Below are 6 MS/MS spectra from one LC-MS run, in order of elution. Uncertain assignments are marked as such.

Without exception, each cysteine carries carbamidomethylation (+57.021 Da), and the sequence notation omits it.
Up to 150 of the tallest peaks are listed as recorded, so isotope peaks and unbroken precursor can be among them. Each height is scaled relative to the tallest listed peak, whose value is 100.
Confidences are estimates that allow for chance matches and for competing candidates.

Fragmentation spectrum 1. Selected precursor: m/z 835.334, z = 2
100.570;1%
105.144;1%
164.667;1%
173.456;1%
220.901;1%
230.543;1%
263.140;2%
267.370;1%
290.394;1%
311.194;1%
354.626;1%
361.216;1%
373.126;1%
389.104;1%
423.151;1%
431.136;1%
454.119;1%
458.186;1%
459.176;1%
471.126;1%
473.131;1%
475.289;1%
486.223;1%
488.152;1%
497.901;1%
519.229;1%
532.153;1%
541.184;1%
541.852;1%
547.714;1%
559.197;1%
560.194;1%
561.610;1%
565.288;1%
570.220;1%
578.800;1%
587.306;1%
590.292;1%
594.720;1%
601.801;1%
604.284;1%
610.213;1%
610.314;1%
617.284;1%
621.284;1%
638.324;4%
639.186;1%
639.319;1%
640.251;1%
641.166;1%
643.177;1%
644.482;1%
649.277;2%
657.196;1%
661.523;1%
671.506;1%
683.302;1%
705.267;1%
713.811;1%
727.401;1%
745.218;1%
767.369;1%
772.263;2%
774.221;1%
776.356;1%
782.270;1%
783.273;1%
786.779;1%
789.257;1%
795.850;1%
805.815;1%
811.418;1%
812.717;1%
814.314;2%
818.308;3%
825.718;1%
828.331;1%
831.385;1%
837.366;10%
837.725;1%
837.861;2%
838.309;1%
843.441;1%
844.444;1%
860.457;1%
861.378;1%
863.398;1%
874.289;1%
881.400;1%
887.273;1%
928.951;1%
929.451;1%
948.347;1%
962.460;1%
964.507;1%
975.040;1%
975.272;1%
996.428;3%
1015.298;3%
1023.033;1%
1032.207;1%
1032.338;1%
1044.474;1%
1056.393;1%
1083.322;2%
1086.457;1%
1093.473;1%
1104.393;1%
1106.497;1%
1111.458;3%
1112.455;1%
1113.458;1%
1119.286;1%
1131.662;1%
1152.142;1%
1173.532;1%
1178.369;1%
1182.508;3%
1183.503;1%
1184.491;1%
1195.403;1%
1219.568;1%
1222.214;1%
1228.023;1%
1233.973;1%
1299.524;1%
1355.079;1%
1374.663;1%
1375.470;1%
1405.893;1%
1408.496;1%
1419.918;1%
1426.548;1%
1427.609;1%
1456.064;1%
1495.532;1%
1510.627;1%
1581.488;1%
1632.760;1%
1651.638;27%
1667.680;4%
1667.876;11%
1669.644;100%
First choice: QDEDADDNEYNVSR - 90%
What each peak is: 638.32 y5+, 996.43 y8+, 1111.46 y9+, 1182.51 y10+, 1015.30 b9-NH3+, 649.28 y11++, 1032.34 b9+, 1408.50 b12+, 789.26 b7+, 705.27 y12-NH3++, 767.37 y6+, 1195.40 b10+, 547.71 y9-NH3++, 881.40 y7+, 1093.47 y9-H2O+, 541.18 b5-H2O+, 559.20 b5+, 1112.46 y9+ 13C, 361.22 y3+, 657.20 b6-NH3+, 1495.53 b13+, 863.40 y7-H2O+, 1178.37 b10-NH3+, 1426.55 y12+, 1113.46 y9+ 13C2, 640.25 y11-H2O++, 1183.50 y10+ 13C

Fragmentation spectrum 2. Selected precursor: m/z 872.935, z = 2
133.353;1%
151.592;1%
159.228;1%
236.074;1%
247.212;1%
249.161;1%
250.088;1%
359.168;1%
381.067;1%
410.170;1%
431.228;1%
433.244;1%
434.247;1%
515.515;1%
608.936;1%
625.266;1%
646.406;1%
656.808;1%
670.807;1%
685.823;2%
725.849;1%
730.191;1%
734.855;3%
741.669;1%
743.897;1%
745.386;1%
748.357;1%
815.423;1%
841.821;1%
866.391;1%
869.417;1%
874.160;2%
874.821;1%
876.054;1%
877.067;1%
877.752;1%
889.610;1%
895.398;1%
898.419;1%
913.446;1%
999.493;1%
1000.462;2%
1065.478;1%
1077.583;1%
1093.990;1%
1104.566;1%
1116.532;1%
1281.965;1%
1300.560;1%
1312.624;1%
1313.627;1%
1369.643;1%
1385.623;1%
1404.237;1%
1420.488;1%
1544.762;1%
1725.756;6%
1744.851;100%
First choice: YLVGPTNSTGISQHDR - 60%
What each peak is: 1744.85 precursor+, 734.86 y14++, 1000.46 y9+, 656.81 y12++, 725.85 y14-H2O++, 249.16 a2+, 1312.62 y12+, 625.27 y5-NH3+, 433.24 b4+, 913.45 y8+, 745.39 b7+, 1369.64 y13+, 1313.63 y12+ 13C

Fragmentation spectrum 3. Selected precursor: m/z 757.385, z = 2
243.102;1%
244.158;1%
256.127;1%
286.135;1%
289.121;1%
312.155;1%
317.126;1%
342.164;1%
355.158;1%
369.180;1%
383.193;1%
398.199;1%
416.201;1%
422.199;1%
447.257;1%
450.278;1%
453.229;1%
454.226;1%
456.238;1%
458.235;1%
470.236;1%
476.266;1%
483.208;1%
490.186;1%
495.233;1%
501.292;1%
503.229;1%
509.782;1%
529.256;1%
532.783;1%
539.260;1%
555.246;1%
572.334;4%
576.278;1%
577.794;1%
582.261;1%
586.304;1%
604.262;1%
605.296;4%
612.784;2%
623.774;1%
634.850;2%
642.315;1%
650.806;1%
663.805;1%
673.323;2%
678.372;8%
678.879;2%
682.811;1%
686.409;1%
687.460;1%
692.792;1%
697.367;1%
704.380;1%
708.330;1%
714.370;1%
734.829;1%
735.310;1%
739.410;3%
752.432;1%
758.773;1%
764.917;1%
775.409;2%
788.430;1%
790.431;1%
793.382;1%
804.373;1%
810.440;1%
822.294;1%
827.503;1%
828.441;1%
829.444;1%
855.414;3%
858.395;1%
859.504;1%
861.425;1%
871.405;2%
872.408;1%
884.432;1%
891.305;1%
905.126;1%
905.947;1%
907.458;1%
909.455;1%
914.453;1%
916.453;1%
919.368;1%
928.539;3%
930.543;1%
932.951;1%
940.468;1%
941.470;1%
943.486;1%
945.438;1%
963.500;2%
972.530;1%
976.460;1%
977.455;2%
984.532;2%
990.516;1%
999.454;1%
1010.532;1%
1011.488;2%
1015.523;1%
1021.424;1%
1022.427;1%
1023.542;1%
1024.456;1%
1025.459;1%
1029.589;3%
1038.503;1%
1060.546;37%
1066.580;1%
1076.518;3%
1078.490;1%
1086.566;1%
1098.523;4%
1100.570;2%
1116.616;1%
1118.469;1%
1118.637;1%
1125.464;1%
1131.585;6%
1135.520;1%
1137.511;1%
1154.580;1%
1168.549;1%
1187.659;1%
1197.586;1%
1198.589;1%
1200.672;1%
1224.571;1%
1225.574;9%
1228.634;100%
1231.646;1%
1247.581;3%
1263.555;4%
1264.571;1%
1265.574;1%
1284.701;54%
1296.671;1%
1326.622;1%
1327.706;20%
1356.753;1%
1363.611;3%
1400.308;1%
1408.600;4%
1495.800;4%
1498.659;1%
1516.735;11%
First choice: GEVPAPSTAVEEVTK - 99%
What each peak is: 1228.63 y12+, 1060.55 y10+, 1327.71 y13+, 1131.59 y11+, 775.41 y7+, 963.50 y9+, 454.23 b5+, 286.14 b3+, 1038.50 b11+, 476.27 y4+, 704.38 y6+, 383.19 b4+, 909.46 b10+, 256.13 APS internal

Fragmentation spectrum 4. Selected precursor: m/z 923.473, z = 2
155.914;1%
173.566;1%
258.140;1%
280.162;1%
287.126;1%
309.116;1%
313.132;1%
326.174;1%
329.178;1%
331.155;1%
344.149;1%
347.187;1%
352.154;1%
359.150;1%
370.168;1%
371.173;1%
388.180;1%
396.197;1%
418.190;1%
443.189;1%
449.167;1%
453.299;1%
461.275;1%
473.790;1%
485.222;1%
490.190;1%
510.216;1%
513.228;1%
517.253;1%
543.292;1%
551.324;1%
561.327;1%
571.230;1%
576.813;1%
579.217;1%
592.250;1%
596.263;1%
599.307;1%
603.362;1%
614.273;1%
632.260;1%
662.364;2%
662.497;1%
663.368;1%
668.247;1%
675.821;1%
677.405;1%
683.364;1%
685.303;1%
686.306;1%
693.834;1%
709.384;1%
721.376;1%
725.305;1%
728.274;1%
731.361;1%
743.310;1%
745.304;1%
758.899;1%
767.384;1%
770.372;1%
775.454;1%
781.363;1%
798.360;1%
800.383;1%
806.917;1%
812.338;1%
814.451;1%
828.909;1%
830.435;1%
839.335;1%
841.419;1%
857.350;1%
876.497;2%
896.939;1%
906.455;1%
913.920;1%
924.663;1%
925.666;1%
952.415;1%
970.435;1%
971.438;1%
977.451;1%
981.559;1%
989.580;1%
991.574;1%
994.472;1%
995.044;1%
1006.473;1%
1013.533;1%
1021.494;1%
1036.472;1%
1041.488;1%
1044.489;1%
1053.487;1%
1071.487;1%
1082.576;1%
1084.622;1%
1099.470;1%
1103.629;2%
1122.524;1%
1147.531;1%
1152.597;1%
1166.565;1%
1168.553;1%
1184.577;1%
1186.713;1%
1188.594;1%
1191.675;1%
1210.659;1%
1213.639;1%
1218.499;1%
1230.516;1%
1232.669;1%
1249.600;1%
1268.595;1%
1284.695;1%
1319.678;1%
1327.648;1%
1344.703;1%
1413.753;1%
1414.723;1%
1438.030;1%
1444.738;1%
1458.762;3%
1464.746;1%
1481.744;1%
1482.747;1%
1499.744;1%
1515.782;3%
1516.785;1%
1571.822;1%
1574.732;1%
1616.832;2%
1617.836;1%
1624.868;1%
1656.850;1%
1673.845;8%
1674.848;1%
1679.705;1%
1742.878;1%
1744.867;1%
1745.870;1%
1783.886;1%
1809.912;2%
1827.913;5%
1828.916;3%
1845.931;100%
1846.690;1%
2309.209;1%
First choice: TAGTGPEENITITTIAEK - 90%
What each peak is: 1845.93 precursor+, 1673.85 y16+, 1458.76 y13+, 1515.78 y14+, 1103.63 y10+, 662.36 y6+, 876.50 y8+, 1616.83 y15+, 1674.85 y16+ 13C, 1617.84 y15+ 13C, 1232.67 y11+, 743.31 b8+, 775.45 y7+, 347.19 y3+, 970.44 b10+, 561.33 y5+, 725.31 b8-H2O+, 971.44 b10+ 13C, 663.37 y6+ 13C, 989.58 y9+, 1745.87 y17+ 13C, 1184.58 b12+, 614.27 b7+, 370.17 b5-H2O+, 1744.87 y17+, 596.26 b7-H2O+, 331.16 b4+, 388.18 b5+, 258.14 y2-H2O+, 1499.74 b15+, 828.91 y16-NH3++, 1166.57 b12-H2O+, 1481.74 b15-H2O+, 857.35 b9+, 1071.49 b11+, 1053.49 b11-H2O+, 329.18 y3-H2O+, 721.38 y13-NH3++, 1268.60 b13-NH3+, 1516.79 y14+ 13C

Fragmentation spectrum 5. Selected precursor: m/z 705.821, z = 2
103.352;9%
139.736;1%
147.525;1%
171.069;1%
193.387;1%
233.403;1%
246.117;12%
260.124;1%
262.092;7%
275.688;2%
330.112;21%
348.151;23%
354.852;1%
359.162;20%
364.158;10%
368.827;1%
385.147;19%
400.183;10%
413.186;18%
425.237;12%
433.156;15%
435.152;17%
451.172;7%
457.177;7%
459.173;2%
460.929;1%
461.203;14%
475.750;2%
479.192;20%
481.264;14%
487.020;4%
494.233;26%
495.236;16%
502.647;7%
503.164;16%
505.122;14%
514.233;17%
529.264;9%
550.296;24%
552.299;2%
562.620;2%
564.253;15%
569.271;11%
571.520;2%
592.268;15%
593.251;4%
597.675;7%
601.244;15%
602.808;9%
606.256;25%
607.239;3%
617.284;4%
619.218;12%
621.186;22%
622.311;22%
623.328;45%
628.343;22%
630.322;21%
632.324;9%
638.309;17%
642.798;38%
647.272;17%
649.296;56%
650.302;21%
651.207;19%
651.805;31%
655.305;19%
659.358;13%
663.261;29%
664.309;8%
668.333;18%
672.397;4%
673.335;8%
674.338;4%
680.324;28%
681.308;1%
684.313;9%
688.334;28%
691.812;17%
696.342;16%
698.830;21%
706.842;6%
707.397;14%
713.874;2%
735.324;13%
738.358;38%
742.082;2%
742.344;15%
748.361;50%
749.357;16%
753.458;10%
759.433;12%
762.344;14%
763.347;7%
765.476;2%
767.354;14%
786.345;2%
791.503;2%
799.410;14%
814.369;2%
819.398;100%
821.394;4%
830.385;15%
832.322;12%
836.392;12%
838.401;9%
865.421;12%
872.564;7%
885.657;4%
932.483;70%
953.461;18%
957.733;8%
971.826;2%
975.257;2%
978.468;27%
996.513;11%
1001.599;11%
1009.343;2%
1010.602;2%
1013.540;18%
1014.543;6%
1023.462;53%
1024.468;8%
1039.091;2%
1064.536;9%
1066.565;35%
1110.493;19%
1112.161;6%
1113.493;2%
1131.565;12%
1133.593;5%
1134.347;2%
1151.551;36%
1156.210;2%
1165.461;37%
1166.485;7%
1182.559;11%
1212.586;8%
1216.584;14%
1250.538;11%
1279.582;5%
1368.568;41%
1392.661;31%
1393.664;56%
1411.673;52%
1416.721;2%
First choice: MESMLAVGIDGCK - 99%
What each peak is: 819.40 y8+, 932.48 y9+, 649.30 y6+, 748.36 y7+, 330.11 b3-H2O+, 650.30 y6+ 13C, 479.19 y4+, 592.27 y5+, 762.34 b7+, 364.16 y3+, 763.35 b7+ 13C, 1279.58 y12+

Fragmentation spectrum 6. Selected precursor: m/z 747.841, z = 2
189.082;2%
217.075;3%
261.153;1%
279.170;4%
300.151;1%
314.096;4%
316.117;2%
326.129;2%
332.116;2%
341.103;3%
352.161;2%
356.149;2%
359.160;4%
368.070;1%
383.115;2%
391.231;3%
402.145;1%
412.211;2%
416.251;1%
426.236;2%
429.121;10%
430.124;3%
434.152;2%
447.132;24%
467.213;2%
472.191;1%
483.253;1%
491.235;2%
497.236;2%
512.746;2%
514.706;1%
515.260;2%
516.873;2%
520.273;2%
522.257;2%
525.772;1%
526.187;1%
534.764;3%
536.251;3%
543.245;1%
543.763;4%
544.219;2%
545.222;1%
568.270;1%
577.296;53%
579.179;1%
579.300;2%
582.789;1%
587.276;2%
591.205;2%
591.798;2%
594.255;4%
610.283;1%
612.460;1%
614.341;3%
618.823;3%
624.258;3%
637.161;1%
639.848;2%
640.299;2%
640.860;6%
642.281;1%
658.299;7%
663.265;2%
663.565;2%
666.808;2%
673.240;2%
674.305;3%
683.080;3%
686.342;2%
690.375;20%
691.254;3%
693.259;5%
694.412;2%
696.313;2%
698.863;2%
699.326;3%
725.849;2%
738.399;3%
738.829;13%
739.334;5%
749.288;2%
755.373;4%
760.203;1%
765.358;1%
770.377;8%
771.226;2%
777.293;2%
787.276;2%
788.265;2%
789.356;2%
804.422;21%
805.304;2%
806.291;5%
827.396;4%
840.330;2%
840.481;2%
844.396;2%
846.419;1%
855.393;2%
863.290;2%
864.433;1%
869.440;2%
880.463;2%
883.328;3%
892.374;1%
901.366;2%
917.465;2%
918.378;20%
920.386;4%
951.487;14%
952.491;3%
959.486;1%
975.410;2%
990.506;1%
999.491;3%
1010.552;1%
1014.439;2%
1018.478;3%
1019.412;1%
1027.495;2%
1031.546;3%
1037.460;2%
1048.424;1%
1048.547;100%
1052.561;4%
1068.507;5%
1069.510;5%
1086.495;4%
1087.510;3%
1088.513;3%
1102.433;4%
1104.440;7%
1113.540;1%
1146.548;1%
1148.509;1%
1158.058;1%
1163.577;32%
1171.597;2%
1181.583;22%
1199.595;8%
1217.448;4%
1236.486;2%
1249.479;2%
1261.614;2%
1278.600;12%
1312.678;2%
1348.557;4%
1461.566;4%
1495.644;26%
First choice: DTDDPFNIGEMIK - 99%
What each peak is: 1048.55 y9+, 577.30 y5+, 1163.58 y10+, 447.13 b4+, 804.42 y7+, 918.38 b8+, 690.38 y6+, 951.49 y8+, 738.83 precursor-H2O++, 1278.60 y11+, 429.12 b4-H2O+, 1104.44 b10+, 739.33 precursor-H2O++ 13C, 1348.56 b12+, 314.10 b3-H2O+, 1217.45 b11-H2O+, 391.23 y3+, 691.25 b6+, 952.49 y8+ 13C, 430.12 b4-H2O+ 13C, 673.24 b6-H2O+, 788.27 b7-NH3+, 805.30 b7+, 189.08 a2+, 901.37 b8-NH3+, 787.28 b7-H2O+, 520.27 y4+, 975.41 b9+, 1146.55 y10-NH3+, 300.15 IGE internal

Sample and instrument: Derived from Periconia digitata. Experimental condition: strain: Y3 (CNCM I-4278); material: mycelium. Proteins were digested with trypsin. Instrument = timsTOF Pro.